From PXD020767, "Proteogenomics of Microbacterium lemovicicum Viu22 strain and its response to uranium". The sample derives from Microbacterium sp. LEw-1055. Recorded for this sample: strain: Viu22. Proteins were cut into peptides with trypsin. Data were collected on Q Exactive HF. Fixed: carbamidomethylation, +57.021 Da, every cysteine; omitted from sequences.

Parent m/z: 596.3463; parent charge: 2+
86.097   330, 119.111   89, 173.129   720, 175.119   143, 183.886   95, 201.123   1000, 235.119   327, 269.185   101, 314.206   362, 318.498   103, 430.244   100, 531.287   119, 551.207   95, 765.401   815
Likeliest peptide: TVLLPHTPGTR (confidence 98%)
Modifications: none
Error: +0.7 ppm
Share of listed intensity explained: 89%
Backbone bonds with an ion: 6 of 10
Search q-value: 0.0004
Stretches of unproven order: T1-V2, P5-H6, P8-T10
Assignments: 201.12 b2; 765.40 y7; 173.13 a2; 314.21 b3; 86.10 immonium L/I; 235.12 int PH; 175.12 y1; 531.29 y5; 430.24 y4